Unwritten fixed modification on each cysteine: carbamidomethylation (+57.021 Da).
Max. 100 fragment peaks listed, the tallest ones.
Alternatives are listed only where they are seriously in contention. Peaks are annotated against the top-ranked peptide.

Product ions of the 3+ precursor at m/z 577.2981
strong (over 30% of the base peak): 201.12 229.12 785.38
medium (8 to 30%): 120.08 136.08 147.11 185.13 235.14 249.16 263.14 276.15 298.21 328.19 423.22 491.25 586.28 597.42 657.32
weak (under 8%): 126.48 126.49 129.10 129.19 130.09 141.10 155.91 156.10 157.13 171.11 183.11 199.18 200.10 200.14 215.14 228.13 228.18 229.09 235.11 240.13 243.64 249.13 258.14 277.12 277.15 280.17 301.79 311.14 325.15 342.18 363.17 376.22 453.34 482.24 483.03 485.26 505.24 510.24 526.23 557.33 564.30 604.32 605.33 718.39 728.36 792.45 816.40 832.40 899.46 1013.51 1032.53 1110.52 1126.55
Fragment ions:
y1+ 147.11
y2+ 276.15
y3+ 423.22
y4+ 586.28
y5+ 657.32
y6+ 728.36
y7+ 785.38
y10+ 1126.55
b2+ 229.12
b3+ 328.19
b4+ 491.25
y1-H2O+ 129.10
y1-NH3+ 130.09
y2-H2O+ 258.14
a2+ 201.12
internal-LG 171.11
internal-GAA 200.10
internal-LN-CO 200.14
internal-LN 228.13
internal-NN 229.09
internal-AY 235.11
internal-VY-CO 235.14
internal-YL-CO 249.16
internal-VY 263.14
internal-FE 277.12
internal-YL 277.15
internal-YF 311.14
internal-LNN 342.18
internal-GAAY 363.17
internal-IVY 376.22
imm(F) 120.08
imm(Y) 136.08
Matches: {"DIVYLNNLGAAYFEK": 0.99}
PTMs: none
Formula: C81H120N18O24
Precursor mass error: +0.1 ppm
Matched intensity: 77%
Backbone bonds with an ion: 11 of 14
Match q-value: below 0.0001
Source protein: STI1 domain-containing protein (SMACR_01394, A0A8S8ZUE7)
Taxon: Sordaria macrospora
Observed mass: 1728.872 Da
Residues whose order the peaks leave open: D1-I2, N6-L8

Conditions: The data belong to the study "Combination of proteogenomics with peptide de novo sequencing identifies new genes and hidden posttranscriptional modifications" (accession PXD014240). Taxon: Sordaria macrospora. The sample: strain: R19027 (wild type); genotype: wild type; genome: PRJNA391581; material: mycelium; time: 7 days; medium: BMM liquid medium; method: trypsin digestion, pH 8. The protein sample was treated with trypsin for digestion.